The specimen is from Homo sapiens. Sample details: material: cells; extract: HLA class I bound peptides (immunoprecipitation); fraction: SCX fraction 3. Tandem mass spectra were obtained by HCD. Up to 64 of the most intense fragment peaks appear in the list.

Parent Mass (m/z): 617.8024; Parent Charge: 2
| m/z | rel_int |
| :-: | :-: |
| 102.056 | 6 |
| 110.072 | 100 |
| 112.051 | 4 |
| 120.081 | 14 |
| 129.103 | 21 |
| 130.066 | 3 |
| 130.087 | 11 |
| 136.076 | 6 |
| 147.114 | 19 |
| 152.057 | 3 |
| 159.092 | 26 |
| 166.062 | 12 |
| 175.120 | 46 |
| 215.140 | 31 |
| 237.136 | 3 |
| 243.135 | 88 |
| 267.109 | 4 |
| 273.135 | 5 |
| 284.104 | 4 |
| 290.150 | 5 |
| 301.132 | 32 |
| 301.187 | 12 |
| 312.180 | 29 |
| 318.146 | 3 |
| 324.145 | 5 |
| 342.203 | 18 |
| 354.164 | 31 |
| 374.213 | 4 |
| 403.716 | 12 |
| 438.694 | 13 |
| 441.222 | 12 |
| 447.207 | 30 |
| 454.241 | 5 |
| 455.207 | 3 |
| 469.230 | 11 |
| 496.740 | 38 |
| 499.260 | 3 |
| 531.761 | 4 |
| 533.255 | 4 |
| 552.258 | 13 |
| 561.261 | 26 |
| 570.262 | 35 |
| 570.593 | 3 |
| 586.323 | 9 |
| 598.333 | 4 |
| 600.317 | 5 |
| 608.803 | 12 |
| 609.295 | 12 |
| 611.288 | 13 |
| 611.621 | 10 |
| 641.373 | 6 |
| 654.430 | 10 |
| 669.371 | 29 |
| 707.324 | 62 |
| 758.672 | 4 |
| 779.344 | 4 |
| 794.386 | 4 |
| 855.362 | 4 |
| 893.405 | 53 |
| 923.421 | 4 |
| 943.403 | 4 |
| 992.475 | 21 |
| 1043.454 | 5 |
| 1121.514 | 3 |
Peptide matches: {"IQ[+0.9840]VWHEEHR": "99%"}
PTMs: deamidation on Q2
Theoretical neutral mass: 1233.5891 Da
Precursor mass error: +1.0 ppm
From protein: Moesin (MSN, P26038)
Position in protein: 172-180
Protein's organism: Homo sapiens
Residues the ladder does not order: none
Peak labels:
| m/z | ion |
|---|---|
| 102.056 | imm(E) |
| 110.072 | imm(H) |
| 159.092 | imm(W) |
| 175.120 | y1 |
| 215.140 | a2 |
| 243.135 | b2 |
| 267.109 | internal-HE |
| 312.180 | y2 |
| 324.145 | internal-WH |
| 342.203 | b3 |
| 354.164 | y5++ |
| 438.694 | y6-NH3++ |
| 441.222 | y3 |
| 447.207 | y6++ |
| 496.740 | y7++ |
| 552.258 | y4-H2O |
| 561.261 | y8++ |
| 570.262 | y4 |
| 608.803 | p-H2O++ |
| 609.295 | p-NH3++ |
| 707.324 | y5 |
| 794.386 | b6 |
| 893.405 | y6 |
| 923.421 | b7 |
| 992.475 | y7 |
| 1043.454 | b8-NH3 |
| 1121.514 | y8 |